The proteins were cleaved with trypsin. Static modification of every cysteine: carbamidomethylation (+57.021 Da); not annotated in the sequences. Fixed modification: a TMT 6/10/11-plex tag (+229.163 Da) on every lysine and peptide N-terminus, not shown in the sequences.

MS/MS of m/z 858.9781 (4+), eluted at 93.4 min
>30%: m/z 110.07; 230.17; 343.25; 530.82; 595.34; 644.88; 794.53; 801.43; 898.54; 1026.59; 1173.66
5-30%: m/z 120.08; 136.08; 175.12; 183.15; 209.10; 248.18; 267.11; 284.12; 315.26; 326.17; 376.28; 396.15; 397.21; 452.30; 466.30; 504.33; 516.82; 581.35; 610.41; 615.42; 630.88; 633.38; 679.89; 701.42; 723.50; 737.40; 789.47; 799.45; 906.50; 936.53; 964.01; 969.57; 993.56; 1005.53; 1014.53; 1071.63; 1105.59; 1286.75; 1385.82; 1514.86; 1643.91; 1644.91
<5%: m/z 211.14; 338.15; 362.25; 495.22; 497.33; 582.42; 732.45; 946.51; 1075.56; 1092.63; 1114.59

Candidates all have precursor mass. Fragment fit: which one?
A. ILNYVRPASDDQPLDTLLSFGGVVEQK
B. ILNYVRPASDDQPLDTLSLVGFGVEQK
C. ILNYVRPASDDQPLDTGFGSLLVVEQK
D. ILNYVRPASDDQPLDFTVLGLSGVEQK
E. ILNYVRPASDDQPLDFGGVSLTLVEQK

ILNYVRPASDDQPLDTLSLVGFGVEQK, listed as B. The counts of b and y ions that match are 12 for A, 16 for B, 11 for C, 11 for D and 10 for E.

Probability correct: 99%
Marked peaks: 376.28 is y1, 504.33 is y2, 633.38 is y3, 732.45 is y4, 789.47 is y5, 936.53 is y6, 993.56 is y7, 1092.63 is y8, 343.25 is b1, 679.89 is b10^2, 737.40 is b11^2, 801.43 is b12^2, 906.50 is b14^2, 964.01 is b15^2, 1014.53 is b16^2, 1114.59 is b18^2, 1005.53 is b16-H2O^2, 1105.59 is b18-H2O^2, 315.26 is a1, 326.17 is int PLD, 120.08 is Imm-F, 136.08 is Imm-Y, 230.17 is intact tag
Probably co-isolated: LPGLIAHEEVIFGAPGEILTLR, charge 3, m/z 858.83; its peaks: 175.12 is y1, 497.33 is b3, 610.41 is b4, 615.42 is y5, 723.50 is b5, 794.53 is b6, 898.54 is y8, 969.57 is y9, 1026.59 is y10, 1173.66 is y11, 1286.75 is y12, 1385.82 is y13, 1514.86 is y14, 1643.91 is y15